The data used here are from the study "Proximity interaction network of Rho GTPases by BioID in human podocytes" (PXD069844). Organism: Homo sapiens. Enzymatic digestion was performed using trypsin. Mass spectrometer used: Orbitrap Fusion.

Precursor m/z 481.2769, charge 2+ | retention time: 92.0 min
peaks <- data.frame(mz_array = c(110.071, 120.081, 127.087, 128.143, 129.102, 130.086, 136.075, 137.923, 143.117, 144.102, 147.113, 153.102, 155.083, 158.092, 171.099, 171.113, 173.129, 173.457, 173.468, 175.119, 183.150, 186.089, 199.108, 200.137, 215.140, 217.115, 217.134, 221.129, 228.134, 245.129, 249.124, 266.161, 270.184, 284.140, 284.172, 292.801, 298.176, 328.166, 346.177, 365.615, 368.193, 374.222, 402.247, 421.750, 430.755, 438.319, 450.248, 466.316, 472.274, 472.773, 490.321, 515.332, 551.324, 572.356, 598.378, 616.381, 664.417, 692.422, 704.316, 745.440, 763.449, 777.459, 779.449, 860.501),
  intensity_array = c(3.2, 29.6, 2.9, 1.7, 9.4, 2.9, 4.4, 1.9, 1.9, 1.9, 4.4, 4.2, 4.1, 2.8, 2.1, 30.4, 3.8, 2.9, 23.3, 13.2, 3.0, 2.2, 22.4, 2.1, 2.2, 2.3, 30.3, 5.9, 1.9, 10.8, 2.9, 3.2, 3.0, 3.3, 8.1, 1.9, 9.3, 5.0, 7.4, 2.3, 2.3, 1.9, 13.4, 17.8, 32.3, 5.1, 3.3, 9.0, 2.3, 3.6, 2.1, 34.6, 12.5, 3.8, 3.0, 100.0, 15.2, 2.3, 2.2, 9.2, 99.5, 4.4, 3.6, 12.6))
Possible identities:
* TPFTLNLR	firm, 99%
Modified residues: none
Calculated monoisotopic mass: 960.5393 Da
Bond coverage: 6 of 7
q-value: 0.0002
Protein match: USP6 N-terminal-like protein (USP6NL, Q92738)
Position in protein: 276-283
Taxon: Homo sapiens
Neutral mass: 960.539 Da
Residues whose order the peaks leave open: N6-L7
Fragment assignments:
175.119 → y1 +R
402.247 → y3 +NL
515.332 → y4 +L
616.381 → y5 +T
763.449 → y6 +F
860.501 → y7 +P
430.755 → y7²⁺
199.108 → b2 +TP
346.177 → b3 +F
158.092 → y1-NH3
745.440 → y6-H2O
421.750 → y7-H2O²⁺
328.166 → b3-H2O
171.113 → a2
472.274 → parent-H2O²⁺
215.140 → int TL
217.134 → int PF-CO
221.129 → int FT-CO
228.134 → int LN
245.129 → int PF
249.124 → int FT
120.081 → immonium F